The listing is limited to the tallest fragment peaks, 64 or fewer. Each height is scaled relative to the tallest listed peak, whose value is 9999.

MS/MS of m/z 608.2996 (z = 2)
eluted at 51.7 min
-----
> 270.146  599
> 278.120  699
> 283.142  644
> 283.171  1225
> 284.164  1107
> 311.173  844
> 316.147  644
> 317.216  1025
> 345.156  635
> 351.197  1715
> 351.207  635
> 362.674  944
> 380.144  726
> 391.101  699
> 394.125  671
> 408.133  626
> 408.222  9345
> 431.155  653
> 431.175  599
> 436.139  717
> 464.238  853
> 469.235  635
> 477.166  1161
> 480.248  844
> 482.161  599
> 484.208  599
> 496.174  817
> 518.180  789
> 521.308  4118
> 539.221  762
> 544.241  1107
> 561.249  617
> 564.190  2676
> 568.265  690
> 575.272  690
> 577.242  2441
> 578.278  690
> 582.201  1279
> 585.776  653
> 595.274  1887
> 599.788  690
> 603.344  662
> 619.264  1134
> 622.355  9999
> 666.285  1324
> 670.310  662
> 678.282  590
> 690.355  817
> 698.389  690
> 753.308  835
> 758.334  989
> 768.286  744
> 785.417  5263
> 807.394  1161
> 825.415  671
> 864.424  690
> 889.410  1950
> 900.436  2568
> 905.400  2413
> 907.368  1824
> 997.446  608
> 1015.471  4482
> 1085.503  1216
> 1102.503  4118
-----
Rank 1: LSDDYTIGFGK (95%)
Modified residues: none; Chemical formula: C55H82N12O19; Mass error: +2.2 ppm; Matched intensity: 47%; Measured neutral mass: 1214.585 Da; Residues the ladder does not order: F9-K11
Annotation: 316.147 = b3, 351.207 = y3, 380.144 = internal-DYT, 394.125 = internal-DDY, 408.222 = y4, 431.175 = b4, 521.308 = y5, 599.788 = precursor-NH3++, 622.355 = y6, 785.417 = y7, 900.436 = y8, 997.446 = y9-H2O, 1015.471 = y9, 1102.503 = y10

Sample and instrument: Peptides were generated by digestion with trypsin. Instrument | timsTOF Pro.